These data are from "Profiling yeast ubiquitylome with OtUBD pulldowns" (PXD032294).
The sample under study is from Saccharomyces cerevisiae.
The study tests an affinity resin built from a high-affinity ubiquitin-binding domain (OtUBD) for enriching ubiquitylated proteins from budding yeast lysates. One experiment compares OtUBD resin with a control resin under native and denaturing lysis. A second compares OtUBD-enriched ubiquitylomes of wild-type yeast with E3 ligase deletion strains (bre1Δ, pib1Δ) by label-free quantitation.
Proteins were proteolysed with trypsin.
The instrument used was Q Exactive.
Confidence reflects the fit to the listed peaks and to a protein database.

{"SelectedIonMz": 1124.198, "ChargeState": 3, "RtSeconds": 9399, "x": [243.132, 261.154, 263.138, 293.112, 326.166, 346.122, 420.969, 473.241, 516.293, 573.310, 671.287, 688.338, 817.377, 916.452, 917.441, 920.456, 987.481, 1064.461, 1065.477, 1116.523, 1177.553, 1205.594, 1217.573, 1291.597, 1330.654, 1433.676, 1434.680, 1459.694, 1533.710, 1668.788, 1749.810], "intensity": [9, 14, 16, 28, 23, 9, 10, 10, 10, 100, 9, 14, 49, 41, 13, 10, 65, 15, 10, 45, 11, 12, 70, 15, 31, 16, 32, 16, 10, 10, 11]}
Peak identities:
y(2): 263.138
y(4): 516.293
y(5): 573.310
y(6): 688.338
y(7): 817.377
y(8): 916.452
y(9): 987.481
y(10): 1116.523
y(11): 1217.573
y(12): 1330.654
y(13): 1459.694
b(11): 1205.594
internal-EL: 243.132
internal-EY: 293.112
internal-DET: 346.122
Best match: LGLDETYKGVEEVEGEYELTEAVEDGPRPF (highly likely)
Matched intensity: 70%
Protein: Large ribosomal subunit protein uL18 (RPL5, P26321)
Location: 113-142
Taxon: Saccharomyces cerevisiae
Cleavage: one end was not made by the enzyme